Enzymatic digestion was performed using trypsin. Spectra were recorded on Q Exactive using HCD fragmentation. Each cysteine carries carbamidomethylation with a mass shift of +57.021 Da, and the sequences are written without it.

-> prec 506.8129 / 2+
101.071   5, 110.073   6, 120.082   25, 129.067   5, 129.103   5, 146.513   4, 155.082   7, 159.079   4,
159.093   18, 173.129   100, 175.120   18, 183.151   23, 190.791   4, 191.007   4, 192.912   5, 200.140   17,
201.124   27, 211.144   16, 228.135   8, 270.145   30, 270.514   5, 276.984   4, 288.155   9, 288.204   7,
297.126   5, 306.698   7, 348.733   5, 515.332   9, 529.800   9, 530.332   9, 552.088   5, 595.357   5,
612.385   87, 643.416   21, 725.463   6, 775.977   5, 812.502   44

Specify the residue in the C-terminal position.
Arginine, symbol R.

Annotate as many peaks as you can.
175.12  y1
515.33  y4
612.39  y5
306.70  y5 2+
725.46  y6
812.50  y7
201.12  b2
288.16  b3
595.36  y5-NH3
270.15  b3-H2O
173.13  a2
183.15  LP-CO internal
200.14  IN-CO internal
211.14  LP internal
228.14  IN internal

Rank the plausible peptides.
SLSLPLINR
ID confidence: 0.99